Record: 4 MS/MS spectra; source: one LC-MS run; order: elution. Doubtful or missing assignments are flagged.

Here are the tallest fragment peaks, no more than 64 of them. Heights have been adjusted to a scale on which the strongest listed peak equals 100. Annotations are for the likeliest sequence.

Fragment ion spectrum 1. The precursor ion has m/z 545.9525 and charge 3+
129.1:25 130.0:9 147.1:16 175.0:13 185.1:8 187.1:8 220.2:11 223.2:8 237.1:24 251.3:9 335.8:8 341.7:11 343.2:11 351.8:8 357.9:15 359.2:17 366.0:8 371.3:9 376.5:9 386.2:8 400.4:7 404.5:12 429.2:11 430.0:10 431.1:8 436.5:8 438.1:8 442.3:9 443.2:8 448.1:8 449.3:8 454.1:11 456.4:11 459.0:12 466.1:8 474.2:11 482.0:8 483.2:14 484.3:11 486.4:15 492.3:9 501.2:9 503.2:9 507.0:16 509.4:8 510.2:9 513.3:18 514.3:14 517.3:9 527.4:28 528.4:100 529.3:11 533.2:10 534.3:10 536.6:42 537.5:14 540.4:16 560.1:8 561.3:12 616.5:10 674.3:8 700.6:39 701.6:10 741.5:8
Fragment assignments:
m/z 147.1: y_1
m/z 486.4: y_4
m/z 351.8: y_6++
m/z 474.2: y_9++
m/z 700.6: y_14++
m/z 237.1: b_2
m/z 561.3: b_6
m/z 129.1: y_1-H2O
Peptide call: VHGPGIQSGTTN[Deamidated]KPNK, probability 0.50; or VHGPGIQSGTTNKPN[Deamidated]K, probability 0.25; or VHGPGIQ[Deamidated]SGTTNKPNK, probability 0.20

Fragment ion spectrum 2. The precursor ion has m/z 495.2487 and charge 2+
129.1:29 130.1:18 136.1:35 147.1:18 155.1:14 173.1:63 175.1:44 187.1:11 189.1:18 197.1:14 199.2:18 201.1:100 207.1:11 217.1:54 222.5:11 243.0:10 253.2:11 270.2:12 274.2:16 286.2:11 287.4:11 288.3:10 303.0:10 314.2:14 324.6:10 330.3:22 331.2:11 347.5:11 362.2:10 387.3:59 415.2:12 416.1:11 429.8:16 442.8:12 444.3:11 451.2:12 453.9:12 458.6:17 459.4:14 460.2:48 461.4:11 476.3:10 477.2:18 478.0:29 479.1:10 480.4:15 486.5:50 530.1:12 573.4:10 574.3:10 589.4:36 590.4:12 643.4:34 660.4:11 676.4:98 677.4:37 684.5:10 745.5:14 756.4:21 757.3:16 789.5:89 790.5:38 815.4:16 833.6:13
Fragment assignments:
m/z 175.1: y_1
m/z 274.2: y_2
m/z 460.2: y_4
m/z 589.4: y_5
m/z 676.4: y_6
m/z 789.5: y_7
m/z 201.1: b_2
m/z 314.2: b_3
m/z 815.4: b_8
m/z 173.1: a_2
m/z 286.2: a_3
m/z 486.5: precursor-H2O++
m/z 590.4: y_5 isotope
m/z 677.4: y_6 isotope
m/z 790.5: y_7 isotope
Peptide call: AELSEGQ[Deamidated]VR, probability 0.95
Modified residues: deamidation on Q7
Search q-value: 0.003

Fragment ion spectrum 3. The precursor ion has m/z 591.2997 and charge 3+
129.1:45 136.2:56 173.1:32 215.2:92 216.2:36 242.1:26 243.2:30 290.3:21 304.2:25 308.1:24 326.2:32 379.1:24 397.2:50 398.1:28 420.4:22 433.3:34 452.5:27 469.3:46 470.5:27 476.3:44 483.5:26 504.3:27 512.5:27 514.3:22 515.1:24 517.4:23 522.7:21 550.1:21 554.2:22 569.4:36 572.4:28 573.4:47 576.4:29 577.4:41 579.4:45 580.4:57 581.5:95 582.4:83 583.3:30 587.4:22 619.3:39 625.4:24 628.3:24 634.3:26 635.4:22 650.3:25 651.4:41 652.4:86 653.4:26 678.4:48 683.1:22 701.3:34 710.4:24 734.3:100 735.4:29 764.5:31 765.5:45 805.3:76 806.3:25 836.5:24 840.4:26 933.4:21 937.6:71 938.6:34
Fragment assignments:
m/z 304.2: y_2
m/z 433.3: y_3
m/z 504.3: y_4
m/z 619.3: y_5
m/z 734.3: y_6
m/z 805.3: y_7
m/z 933.4: y_8
m/z 652.4: y_11++
m/z 242.1: b_2
m/z 469.3: b_4
m/z 710.4: b_6
m/z 420.4: b_7++
m/z 577.4: b_10++
m/z 735.4: y_6 isotope
m/z 806.3: y_7 isotope
Peptide call: KIQVLQQ[Deamidated]QADDAEER, probability 0.80; or KIQVLQQQ[Deamidated]ADDAEER, probability 0.10; or KIQVLQ[Deamidated]QQADDAEER, probability 0.05

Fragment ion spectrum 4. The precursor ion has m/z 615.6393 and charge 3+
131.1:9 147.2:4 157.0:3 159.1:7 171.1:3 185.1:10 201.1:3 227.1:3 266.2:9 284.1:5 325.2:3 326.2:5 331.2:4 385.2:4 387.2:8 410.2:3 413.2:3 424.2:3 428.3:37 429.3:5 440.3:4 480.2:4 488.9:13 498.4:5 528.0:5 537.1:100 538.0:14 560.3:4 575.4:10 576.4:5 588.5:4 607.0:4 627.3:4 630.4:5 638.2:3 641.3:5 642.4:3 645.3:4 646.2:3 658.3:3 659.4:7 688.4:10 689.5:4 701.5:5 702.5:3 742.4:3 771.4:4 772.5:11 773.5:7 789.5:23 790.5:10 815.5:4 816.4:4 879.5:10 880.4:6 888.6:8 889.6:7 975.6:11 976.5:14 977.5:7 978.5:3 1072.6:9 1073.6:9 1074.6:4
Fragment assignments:
m/z 147.2: y_1
m/z 879.5: y_7
m/z 976.5: y_8
m/z 488.9: y_8++
m/z 1073.6: y_9
m/z 537.1: y_9++
m/z 560.3: b_5
m/z 659.4: b_6
m/z 772.5: b_7
m/z 641.3: b_6-H2O
m/z 773.5: b_7 isotope
m/z 880.4: y_7 isotope
m/z 977.5: y_8 isotope
m/z 1074.6: y_9 isotope
Peptide call: APQ[Deamidated]VYVLPPPEEEM[Oxidation]TK, probability 0.55; or something else, probability 0.45

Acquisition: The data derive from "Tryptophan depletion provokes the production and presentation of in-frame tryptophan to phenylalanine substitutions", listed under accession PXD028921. The sample is from Homo sapiens. The study asks how human cancer cells keep translating proteins across tryptophan codons when interferon-gamma induces tryptophan depletion. These runs are anti-V5 immunoprecipitations of a V5-ATF4(1-63)-tGFP +1 frameshift reporter from mock-treated or interferon-gamma-treated melanoma cells. They were searched for frameshift, bypass and codon-reassignment peptides at tryptophan 93. Experimental condition: material: cells; treatment: mock; extract: anti-V5 immunoprecipitation, in-gel tryptic digest; method: nanoLC-MS/MS, Orbitrap Fusion. Digest: trypsin. Method used for fragmentation: HCD. MS2 resolution: low (0.5 m/z tolerance).